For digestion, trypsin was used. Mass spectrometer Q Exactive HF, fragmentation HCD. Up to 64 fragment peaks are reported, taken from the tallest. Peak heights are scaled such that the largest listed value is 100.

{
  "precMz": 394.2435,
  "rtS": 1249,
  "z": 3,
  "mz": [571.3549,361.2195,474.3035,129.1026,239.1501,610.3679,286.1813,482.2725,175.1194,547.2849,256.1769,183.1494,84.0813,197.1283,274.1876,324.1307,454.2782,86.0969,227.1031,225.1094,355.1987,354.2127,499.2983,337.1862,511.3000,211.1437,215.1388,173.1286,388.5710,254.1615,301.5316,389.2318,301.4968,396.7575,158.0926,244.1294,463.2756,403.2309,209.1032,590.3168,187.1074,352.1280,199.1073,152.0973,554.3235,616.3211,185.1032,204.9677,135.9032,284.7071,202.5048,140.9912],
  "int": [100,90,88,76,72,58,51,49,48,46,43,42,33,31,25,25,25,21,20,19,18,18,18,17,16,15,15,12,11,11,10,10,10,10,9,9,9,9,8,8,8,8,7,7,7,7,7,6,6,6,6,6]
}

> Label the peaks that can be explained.
y1+ +R = 175.1194 | y2+ +V = 274.1876 | y3+ +S = 361.2195 | y4+ +L = 474.3035 | y5+ +P = 571.3549 | y5++ = 286.1813 | y8++ +PEK = 463.2756 | b2+ +VR = 256.1769 | b4+ +PE = 482.2725 | b5+ +K = 610.3679 | b6++ +P = 354.2127 | y1-NH3+ = 158.0926 | b2-NH3+ = 239.1501 | a4+ = 454.2782 | p-NH3+++ = 388.5710 | int. PL-CO = 183.1494 | int. SV = 187.1074 | int. PE-CO = 199.1073 | int. PL = 211.1437 | int. PE = 227.1031 | int. RP = 254.1615 | int. PEK-H2O = 337.1862 | int. PEK = 355.1987 | int. RPEK = 511.3000 | imm. K-NH3 = 84.0813 | imm. L/I = 86.0969

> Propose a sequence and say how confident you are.
VRPEKPLSVR
Estimated confidence: very high, 99%

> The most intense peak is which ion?
What appears at m/z 571.3549 is y5+, namely the last 5 residues (PLSVR), charge 1+.

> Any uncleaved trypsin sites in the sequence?
No missed cleavages.

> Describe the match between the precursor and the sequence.
The calculated value is m/z 394.2435, and the resulting error is -0.1 ppm.